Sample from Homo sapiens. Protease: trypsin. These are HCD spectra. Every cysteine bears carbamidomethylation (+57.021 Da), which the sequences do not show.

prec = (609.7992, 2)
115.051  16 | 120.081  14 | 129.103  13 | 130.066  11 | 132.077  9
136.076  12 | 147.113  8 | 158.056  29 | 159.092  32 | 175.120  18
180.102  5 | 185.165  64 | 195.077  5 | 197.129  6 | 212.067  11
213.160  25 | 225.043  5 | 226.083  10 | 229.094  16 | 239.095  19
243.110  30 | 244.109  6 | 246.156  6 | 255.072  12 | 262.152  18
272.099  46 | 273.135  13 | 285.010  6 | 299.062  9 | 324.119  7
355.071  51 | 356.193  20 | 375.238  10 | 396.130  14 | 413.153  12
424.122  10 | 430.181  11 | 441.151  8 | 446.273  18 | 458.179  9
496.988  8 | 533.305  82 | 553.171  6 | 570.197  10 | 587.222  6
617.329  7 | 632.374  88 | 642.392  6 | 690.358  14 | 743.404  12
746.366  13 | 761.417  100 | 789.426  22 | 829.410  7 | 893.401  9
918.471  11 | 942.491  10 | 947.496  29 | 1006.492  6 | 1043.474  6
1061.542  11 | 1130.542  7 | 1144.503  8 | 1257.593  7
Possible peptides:
1. [Carbamyl]-NNWEVSALSR: 0.99
PTMs: carbamylation on the N-terminus
Elemental formula: C51H79N17O18
Calculated mass: 1217.5789 Da
Matched intensity: 49%
Protein match: DNA-dependent protein kinase catalytic subunit (PRKDC, P78527)
Residues: 811-820
Protein's organism: Homo sapiens
Peaks accounted for: y7 at 761.417, y6 at 632.374, y5 at 533.305, b2 at 272.099, imm(W) at 159.092, b1 at 158.056, y8 at 947.496, y1 at 175.120, y2 at 262.152, y4 at 446.273, b2-NH3 at 255.072, y7-H2O at 743.404, a3 at 430.181, y9 at 1061.542, b4-NH3 at 570.197, y3 at 375.238, b3 at 458.179, b3-NH3 at 441.151, b4 at 587.222